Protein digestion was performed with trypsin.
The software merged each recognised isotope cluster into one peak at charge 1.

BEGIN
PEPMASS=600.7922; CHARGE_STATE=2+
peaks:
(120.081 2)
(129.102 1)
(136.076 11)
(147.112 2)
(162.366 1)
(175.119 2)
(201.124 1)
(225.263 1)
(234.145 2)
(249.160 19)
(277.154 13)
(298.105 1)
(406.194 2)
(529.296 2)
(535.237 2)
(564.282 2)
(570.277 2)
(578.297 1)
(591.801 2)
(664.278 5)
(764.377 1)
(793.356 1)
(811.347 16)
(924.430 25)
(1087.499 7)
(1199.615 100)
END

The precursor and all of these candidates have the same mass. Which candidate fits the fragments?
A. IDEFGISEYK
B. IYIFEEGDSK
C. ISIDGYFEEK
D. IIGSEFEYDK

The peptide is IYIFEEGDSK (B). b and y ions with a match: 2 for A, 9 for B, 3 for C and 2 for D.

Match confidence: confident
Fragment matches: y1 = 147.112; y2 = 234.145; y4 = 406.194; y5 = 535.237; y6 = 664.278; y7 = 811.347; y8 = 924.430; y9 = 1087.499; b2 = 277.154; y1-H2O = 129.102; a2 = 249.160; F immonium = 120.081; Y immonium = 136.076